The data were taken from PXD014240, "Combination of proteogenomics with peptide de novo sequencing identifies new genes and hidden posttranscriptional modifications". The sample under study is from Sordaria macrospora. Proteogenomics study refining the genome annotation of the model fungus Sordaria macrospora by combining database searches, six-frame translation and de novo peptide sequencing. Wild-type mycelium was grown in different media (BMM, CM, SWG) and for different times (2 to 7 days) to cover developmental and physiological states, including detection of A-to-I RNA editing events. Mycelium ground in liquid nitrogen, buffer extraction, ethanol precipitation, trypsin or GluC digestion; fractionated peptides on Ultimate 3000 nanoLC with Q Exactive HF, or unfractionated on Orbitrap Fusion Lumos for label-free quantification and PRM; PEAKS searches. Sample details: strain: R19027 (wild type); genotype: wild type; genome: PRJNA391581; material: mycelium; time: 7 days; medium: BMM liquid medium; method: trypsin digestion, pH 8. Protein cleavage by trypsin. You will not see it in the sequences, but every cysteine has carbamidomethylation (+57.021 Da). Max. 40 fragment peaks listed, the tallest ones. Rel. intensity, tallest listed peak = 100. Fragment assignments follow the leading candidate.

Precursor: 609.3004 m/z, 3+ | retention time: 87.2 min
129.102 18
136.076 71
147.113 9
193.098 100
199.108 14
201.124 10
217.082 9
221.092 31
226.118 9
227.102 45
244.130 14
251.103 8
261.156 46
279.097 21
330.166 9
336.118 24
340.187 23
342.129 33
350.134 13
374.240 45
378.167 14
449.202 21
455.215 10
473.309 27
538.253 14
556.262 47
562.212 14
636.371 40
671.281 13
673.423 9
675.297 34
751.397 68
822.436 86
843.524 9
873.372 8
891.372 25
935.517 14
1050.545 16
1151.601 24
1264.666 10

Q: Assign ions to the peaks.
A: 147.113: y1 +K, 261.156: y2 +N, 374.240: y3 +L, 473.309: y4 +V, 636.371: y5 +Y, 751.397: y6 +D, 822.436: y7 +A, 935.517: y8 +I, 1050.545: y9 +D, 1151.601: y10 +T, 1264.666: y11 +I, 221.092: b2 +GY, 336.118: b3 +D, 562.212: b5 +PE, 675.297: b6 +I, 891.372: b8 +TD, 129.102: y1-18, 244.130: y2-17, 193.098: a2, 199.108: internal-PE-28, 217.082: internal-TD, 227.102: internal-PE, 251.103: internal-YD-28, 279.097: internal-YD, 330.166: internal-ITD, 340.187: internal-PEI, 342.129: internal-DPE, 350.134: internal-ADY, 378.167: internal-DYV, 449.202: internal-ADYV, 455.215: internal-DPEI, 556.262: internal-PEITD, 136.076: imm(Y)

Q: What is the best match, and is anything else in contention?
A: GYDPEITDIADYVLNK [99%]

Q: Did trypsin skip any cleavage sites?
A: No, none.

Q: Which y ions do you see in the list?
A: y1, y2, y3, y4, y5, y6, y7, y8, y9, y10 and y11.

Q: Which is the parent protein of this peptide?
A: 2-methylcitrate dehydratase (SMACR_01359, A0A8S8ZW27), residues 80 to 95.

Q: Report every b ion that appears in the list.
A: b2, b3, b5, b6 and b8.